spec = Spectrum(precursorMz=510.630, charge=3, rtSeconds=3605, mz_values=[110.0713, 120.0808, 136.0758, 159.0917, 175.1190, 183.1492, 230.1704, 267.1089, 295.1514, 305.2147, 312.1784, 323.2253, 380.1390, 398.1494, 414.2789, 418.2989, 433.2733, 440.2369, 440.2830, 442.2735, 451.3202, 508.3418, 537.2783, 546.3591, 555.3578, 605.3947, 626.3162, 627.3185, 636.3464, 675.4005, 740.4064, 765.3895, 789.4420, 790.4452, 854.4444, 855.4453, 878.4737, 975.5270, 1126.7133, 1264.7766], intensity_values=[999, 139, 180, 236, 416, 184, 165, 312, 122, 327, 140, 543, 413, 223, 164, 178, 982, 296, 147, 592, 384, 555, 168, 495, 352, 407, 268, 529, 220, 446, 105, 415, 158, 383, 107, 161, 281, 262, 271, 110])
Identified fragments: 110.0713 [imm. H], 442.2735 [b1], 175.1190 [y1], 765.3895 [y6], 555.3578 [b2], 305.2147 [cleaved tag], 878.4737 [y7], 975.5270 [y8], 636.3464 [y5], 136.0758 [imm. Y], 537.2783 [y4], 414.2789 [a1]
Candidate peptides:
#1 [+304.2071]-HLPLEVAYQR [99%]
Molecular formula: C64[13C]7H113N17[15N]2O18 | Monoisotopic mass: 1528.8687 Da | Explained intensity: 34% | Backbone bonds with an ion: 7 of 9 | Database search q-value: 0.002 | Protein's organism: Rattus norvegicus | Neutral mass: 1528.868 Da | Residues whose order the peaks leave open: A7-Q9

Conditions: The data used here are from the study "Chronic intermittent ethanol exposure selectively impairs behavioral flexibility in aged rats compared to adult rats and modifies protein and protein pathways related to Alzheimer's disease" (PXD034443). The material is from Rattus norvegicus. The sample: material: hippocampus; time: young adult (8 weeks old at start); tmt mix: ethanol gavage and water gavage rats; fraction: 5. Digestion was done with trypsin. For these measurements the instrument was Q Exactive HF.